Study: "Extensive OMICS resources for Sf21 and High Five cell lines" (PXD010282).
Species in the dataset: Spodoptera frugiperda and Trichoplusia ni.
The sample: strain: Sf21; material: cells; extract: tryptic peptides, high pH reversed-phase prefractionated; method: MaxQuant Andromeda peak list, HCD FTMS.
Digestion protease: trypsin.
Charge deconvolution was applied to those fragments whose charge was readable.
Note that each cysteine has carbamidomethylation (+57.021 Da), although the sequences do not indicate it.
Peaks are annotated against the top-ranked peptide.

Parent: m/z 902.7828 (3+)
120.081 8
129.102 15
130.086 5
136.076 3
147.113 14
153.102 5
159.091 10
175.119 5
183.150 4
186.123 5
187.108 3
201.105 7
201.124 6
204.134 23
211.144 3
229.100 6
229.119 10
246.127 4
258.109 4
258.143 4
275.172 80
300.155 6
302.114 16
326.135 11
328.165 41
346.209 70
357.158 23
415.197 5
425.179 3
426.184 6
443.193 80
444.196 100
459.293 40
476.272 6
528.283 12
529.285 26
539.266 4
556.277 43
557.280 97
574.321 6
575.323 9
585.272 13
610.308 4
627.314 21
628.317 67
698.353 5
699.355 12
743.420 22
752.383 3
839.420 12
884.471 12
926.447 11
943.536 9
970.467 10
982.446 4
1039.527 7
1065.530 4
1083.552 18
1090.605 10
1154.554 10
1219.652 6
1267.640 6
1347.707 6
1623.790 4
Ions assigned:
120.081 → immonium F
129.102 → y1-H2O
130.086 → y1-NH3
147.113 → y1
258.143 → b2
476.272 → y4
698.353 → y12^2
752.383 → y6
839.420 → b8
926.447 → y8
970.467 → b9
1039.527 → y9
1065.530 → b10-H2O
1083.552 → b10
1154.554 → y10
1267.640 → y11
1623.790 → y14
Matches:
1. KEQPLGGEMIPMQLDLSSFESIEK (0.90)
Formula: C118H192N28O40S2; Calculated monoisotopic mass: 2705.3292 Da; Bonds covered: 12 of 23; Residues whose order the peaks leave open: K1-E2, Q3-E8, P11-M12, F19-E20, S21-E23